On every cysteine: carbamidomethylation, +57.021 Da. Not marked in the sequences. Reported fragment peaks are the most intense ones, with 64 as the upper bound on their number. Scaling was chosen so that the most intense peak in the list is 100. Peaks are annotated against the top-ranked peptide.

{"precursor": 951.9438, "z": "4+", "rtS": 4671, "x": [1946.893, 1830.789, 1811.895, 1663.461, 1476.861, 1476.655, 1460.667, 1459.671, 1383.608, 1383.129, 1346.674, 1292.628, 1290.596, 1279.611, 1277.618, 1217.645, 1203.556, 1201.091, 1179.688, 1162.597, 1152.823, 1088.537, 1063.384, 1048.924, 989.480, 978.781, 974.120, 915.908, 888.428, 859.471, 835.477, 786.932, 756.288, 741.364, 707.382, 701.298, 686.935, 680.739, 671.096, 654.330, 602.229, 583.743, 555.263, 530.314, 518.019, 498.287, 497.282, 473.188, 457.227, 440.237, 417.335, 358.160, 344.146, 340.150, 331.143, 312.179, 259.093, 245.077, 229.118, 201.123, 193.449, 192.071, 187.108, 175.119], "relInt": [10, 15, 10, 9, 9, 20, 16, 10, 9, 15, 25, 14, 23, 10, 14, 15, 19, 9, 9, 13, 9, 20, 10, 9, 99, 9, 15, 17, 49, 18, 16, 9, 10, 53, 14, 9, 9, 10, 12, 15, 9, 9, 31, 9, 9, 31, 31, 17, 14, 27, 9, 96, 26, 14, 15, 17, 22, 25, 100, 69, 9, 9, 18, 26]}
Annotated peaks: 175.12 (y1 +R), 312.18 (y2 +H), 440.24 (y3 +Q), 555.26 (y4 +N[+0.9840]), 654.33 (y5 +V), 741.36 (y6 +S), 888.43 (y7 +F), 989.48 (y8 +T), 1088.54 (y9 +V), 1203.56 (y10 +D), 1290.60 (y11 +S), 1476.66 (y13 +GE), 1459.67 (y26++), 229.12 (b2 +VE), 358.16 (b3 +E), 457.23 (b4 +V), 701.30 (b6 +ED), 340.15 (b3-H2O), 201.12 (a2), 187.11 (VS internal), 245.08 (ED internal), 259.09 (EE internal), 344.15 (VED internal), 473.19 (EVED internal)
Top candidate: VEEVEDVSPGPWGLVKEEEGYGESDVTFSVN[+0.9840]QHR
Confidence in the match: 95%
Next best: none close
Modified residues: deamidation on N31
Precursor mass error: +0.6 ppm
Explained intensity: 62%
Source protein: Synemin (SYNM, O15061)
Position in protein: 770-803
Organism: Homo sapiens
Observed mass: 3803.746 Da
Stretches of unproven order: V1-E2, E5-D6, V7-S8, P9-Y21, G22-E23

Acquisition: Sample source (organism): Homo sapiens. Experimental condition: clinical group: histologically normal; time: adult; material: urinary bladder; extract: basic reversed-phase peptide fractionation; method: basic reversed-phase fractionation, LTQ Orbitrap Elite; fraction: 02. The enzyme used for digestion was trypsin. The technique used to fragment the peptides was HCD.